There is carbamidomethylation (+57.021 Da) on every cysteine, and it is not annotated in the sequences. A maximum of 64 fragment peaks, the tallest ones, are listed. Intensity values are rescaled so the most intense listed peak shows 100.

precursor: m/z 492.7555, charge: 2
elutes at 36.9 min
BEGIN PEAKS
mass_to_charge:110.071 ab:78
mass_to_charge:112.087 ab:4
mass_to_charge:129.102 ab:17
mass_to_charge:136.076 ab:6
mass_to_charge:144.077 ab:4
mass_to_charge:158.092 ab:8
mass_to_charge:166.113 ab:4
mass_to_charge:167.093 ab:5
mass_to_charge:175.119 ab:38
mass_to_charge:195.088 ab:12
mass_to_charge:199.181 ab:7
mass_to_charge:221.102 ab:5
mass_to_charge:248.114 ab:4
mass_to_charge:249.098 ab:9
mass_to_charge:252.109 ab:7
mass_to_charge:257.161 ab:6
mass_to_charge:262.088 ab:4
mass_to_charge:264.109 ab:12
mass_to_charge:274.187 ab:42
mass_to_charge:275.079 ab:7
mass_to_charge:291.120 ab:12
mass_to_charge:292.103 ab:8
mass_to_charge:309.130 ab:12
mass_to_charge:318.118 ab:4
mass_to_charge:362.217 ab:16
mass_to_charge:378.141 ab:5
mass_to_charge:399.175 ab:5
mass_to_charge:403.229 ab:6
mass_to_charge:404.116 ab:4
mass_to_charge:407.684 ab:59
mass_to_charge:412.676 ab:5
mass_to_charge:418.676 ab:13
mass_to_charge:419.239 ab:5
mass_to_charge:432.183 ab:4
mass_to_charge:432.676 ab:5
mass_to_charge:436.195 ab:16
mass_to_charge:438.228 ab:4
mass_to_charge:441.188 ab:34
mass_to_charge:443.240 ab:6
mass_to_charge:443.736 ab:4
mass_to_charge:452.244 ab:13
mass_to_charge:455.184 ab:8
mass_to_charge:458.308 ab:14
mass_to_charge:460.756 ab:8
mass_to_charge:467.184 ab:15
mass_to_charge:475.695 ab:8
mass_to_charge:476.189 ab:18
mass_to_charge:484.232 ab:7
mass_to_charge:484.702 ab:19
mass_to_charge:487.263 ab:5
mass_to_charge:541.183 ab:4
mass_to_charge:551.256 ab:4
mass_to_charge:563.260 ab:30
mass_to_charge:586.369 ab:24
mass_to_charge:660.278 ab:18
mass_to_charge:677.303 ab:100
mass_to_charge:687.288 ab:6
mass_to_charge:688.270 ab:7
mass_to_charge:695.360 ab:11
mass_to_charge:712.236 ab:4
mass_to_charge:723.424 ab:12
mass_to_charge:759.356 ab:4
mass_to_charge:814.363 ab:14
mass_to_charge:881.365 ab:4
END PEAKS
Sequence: M[Oxidation]NHQALVR
ID confidence: high, 99%
Modifications: oxidation on M1
Theoretical neutral mass: 983.4971 Da
Precursor error: -0.6 ppm
Matched intensity: 31%
Backbone bonds with an ion: 6 of 7
Source protein: Golgi-resident adenosine 3',5'-bisphosphate 3'-phosphatase (Bpnt2, Q80V26)
Protein positions: 339-346
Peak labels:
H immonium	110.071
R-NH3 immonium	112.087
y1-NH3+	158.092
y1+	175.119
y2-NH3+	257.161
b2+	262.088
b4++	264.109
y2+	274.187
y6++	362.217
y7++	419.239
y4+	458.308
precursor-CH4SO++	460.756
y5+	586.369
y6+	723.424

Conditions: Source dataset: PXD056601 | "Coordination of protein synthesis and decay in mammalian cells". Sample species: Mus musculus. The protease here was trypsin. MS2 spectra: HCD, acquired on Orbitrap Exploris 480.